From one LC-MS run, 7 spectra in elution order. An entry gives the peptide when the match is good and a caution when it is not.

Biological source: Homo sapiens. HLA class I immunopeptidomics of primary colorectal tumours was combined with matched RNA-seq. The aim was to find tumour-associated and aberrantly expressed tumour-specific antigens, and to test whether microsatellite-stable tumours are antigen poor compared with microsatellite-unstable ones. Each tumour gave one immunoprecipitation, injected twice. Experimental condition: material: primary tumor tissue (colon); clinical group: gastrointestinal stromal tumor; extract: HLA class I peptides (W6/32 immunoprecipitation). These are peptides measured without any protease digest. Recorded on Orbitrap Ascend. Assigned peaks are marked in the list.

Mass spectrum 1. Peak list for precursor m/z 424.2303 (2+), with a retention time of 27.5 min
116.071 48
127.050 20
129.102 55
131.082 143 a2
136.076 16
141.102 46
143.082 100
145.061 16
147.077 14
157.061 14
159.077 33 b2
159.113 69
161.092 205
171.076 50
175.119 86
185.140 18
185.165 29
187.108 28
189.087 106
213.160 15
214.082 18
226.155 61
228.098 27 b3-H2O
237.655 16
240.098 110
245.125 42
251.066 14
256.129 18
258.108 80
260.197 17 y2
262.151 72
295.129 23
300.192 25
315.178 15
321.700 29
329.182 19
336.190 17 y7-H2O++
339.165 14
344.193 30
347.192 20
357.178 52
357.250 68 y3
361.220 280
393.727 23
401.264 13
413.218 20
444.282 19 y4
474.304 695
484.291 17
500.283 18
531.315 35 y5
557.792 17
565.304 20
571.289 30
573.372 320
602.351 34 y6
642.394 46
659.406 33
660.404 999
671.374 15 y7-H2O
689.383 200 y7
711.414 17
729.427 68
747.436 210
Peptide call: SASASSPKL (90%)

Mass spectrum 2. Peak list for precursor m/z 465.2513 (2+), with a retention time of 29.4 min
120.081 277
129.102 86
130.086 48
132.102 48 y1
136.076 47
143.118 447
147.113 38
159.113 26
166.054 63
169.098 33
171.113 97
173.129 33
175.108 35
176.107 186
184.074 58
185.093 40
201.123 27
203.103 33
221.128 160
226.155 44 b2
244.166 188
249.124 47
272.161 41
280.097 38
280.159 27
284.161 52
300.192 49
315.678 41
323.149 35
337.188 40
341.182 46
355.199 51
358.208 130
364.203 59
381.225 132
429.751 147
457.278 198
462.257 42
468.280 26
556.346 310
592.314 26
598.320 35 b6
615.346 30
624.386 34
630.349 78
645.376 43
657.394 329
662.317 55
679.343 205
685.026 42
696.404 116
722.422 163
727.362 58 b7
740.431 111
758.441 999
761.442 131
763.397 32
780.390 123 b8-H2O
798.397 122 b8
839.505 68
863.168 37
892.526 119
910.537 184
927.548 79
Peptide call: KPPSSTEAL (60%) or APVSVSDAAL (10%) or anything else (30%)
Different peptides fit this precursor.
Probable co-eluting peptide: AVTTVVNPK, 2+, precursor 464.78. Ions: y1 147.113 | b2 171.113 | y2 244.166 | b3 272.161 | y3 358.208 | y4 457.278 | y5 556.346 | y6 657.394 | y7 758.441

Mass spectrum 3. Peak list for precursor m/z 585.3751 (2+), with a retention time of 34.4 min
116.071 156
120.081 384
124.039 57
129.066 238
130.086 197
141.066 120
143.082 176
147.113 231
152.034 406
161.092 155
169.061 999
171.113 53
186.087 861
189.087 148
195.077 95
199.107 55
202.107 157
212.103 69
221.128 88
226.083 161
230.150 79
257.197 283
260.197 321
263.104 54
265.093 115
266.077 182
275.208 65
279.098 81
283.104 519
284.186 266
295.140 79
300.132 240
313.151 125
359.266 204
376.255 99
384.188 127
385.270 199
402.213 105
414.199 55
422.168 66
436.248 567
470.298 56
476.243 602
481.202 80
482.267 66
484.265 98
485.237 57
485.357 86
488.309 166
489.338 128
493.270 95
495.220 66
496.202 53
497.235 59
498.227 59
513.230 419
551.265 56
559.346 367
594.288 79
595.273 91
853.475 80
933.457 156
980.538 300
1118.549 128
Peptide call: unknown
A peptide near this m/z would explain some peaks: GQNPTNAEVLK, 2+, precursor 585.81. Ions: y1 147.113 | b2 186.087 | y2 260.197 | b3 300.132 | y3 359.266 | y4 488.309 | b5 498.227 | y5 559.346

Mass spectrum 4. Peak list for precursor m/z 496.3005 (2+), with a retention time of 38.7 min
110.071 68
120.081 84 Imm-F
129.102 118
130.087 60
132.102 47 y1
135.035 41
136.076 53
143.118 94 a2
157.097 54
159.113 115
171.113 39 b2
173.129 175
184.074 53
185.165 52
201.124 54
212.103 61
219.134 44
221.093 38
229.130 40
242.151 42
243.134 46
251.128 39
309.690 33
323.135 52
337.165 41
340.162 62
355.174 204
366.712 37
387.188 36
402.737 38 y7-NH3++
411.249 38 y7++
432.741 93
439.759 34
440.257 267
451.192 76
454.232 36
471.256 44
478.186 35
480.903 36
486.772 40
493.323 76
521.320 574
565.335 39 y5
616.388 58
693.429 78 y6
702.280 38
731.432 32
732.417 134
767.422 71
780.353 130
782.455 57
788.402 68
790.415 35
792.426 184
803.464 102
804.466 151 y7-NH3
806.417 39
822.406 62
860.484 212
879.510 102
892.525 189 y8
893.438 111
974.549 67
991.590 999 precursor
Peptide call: VAQKKASFL (85%) or anything else (15%)

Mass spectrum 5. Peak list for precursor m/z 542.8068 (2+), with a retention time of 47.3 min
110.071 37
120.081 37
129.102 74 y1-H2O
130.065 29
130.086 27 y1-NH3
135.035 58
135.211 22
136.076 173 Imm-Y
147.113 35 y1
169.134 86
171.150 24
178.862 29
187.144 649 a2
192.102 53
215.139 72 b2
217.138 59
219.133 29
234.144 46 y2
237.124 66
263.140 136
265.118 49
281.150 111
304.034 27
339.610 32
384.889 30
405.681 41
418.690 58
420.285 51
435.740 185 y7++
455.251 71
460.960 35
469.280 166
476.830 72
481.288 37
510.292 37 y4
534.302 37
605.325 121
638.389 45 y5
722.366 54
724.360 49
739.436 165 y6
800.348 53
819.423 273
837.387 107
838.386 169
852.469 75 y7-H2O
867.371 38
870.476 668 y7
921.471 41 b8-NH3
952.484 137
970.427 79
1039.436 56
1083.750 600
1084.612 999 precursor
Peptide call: TIMTKYISK (99%)

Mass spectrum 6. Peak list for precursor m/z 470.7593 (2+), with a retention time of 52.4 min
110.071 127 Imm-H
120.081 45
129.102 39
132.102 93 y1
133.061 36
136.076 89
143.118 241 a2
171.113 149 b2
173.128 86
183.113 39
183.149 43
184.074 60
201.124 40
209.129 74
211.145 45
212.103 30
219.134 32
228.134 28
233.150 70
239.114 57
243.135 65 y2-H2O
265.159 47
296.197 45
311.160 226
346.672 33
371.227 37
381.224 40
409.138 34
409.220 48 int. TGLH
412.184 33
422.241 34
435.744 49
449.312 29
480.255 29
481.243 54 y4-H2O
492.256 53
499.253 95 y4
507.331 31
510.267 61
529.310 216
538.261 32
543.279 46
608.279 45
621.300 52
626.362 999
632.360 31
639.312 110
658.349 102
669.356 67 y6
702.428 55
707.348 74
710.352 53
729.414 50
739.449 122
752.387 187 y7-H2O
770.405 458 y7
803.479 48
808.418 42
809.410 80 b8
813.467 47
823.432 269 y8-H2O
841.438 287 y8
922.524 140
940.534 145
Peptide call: VATGLHTEL (95%)

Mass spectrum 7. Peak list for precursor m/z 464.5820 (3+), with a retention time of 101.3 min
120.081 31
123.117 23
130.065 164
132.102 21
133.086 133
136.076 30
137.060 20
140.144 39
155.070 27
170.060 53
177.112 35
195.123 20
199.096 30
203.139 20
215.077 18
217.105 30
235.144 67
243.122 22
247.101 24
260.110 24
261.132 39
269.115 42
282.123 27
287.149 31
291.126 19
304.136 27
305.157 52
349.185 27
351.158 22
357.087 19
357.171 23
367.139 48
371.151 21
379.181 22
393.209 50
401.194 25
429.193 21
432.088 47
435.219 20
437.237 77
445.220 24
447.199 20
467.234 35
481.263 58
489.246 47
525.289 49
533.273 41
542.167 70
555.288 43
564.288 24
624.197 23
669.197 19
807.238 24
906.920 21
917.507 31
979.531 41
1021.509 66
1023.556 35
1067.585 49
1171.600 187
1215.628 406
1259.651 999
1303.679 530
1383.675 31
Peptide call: unknown